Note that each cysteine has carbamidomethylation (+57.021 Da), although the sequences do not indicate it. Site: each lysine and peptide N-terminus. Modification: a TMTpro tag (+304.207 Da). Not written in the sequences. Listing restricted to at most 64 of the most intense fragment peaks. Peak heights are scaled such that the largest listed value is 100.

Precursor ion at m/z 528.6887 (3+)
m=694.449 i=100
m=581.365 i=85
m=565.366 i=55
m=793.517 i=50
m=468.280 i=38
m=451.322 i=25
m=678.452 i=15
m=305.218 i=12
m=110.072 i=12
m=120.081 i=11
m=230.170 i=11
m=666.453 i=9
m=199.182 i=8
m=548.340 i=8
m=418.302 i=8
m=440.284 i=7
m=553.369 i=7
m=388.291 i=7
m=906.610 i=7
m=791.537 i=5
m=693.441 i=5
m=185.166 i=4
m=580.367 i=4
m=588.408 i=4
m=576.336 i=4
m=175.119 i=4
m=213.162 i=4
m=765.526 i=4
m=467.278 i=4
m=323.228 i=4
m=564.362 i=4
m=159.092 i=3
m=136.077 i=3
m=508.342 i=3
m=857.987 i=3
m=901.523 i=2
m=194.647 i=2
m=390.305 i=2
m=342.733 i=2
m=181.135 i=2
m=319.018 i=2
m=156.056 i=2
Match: YLIVLINK
Assignment confidence: confident, 99%
Competing matches: none
Modified residues: only the fixed ones; Formula: C64[13C]14H132N12[15N]4O17; Mass error: +8.5 ppm; Cleavages seen: 7 of 7; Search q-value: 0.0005; Protein match: Eukaryotic peptide chain release factor GTP-binding subunit ERF3B (Gspt2, Q149F3); Taxon: Mus musculus
Identified fragments: imm Y (136.077), int IV-CO (185.166), int IV (213.162), whole tag (305.218), a1 (440.284), y1 (451.322), b1 (468.280), y2-NH3 (548.340), a2 (553.369), y2 (565.366), b2 (581.365), a3 (666.453), y3 (678.452), b3 (694.449), a4 (765.526), y4 (791.537), b4 (793.517), b5 (906.610)

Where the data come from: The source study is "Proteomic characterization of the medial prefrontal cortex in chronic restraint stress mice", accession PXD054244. The material is from Mus musculus. The sample: material: medial prefrontal cortex. Protease used: trypsin. Mass spectrometer: Orbitrap Fusion Lumos.